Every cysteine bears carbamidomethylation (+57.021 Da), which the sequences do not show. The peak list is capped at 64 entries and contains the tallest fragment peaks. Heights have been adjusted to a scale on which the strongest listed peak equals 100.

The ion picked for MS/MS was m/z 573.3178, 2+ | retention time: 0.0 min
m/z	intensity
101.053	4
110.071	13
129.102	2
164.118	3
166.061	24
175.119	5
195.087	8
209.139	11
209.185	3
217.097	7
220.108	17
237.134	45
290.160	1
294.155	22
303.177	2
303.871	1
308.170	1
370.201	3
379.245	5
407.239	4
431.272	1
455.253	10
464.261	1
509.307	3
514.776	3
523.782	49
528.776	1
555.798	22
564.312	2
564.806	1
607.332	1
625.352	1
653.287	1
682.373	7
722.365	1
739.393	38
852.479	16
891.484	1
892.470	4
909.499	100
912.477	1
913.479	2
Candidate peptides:
- VHGIGGGHKQR (0.99)
Molecular formula: C48H80N20O13; Mass error: -0.3 ppm; Matched intensity: 78%; Cleavages seen: 9 of 10; From protein: Large ribosomal subunit protein uL2m (MRPL2, Q5T653); Protein positions: 93-103; Taxon: Homo sapiens; Stretches of unproven order: G7-H8
Assignments:
101.053	4	?
110.071	13	imm H
129.102	2	?
164.118	3	?
166.061	24	?
175.119	5	y1
195.087	8	int HG
209.139	11	a2
209.185	3	?
217.097	7	?
220.108	17	?
237.134	45	b2
290.160	1	?
294.155	22	b3
303.177	2	y2
303.871	1	?
308.170	1	int HGI
370.201	3	y7(2+)
379.245	5	a4
407.239	4	b4
431.272	1	y3
455.253	10	y9(2+)
464.261	1	b5
509.307	3	?
514.776	3	?
523.782	49	y10(2+)
528.776	1	?
555.798	22	?
564.312	2	precursor-18(2+)
564.806	1	precursor-17(2+)
607.332	1	?
625.352	1	y5
653.287	1	?
682.373	7	y6
722.365	1	y7-17
739.393	38	y7
852.479	16	y8
891.484	1	?
892.470	4	y9-17
909.499	100	y9
912.477	1	?
913.479	2	?

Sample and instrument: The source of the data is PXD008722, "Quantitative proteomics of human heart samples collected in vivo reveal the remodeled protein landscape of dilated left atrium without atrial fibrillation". Biological source: Homo sapiens. Deep label-free proteomics of cardiac biopsies taken during mitral valve surgery from patients with mitral valve regurgitation and dilated left atrium but no atrial fibrillation, comparing right atrium, left atrium and left ventricle. These runs cover only right atrial biopsies from three individuals, each pre-fractionated into 12 high-pH fractions. Sample details: material: right atrium biopsy; clinical group: mitral valve regurgitation; fraction: 9. The proteins had been digested by trypsin. How were the spectra acquired? On Q Exactive, using HCD.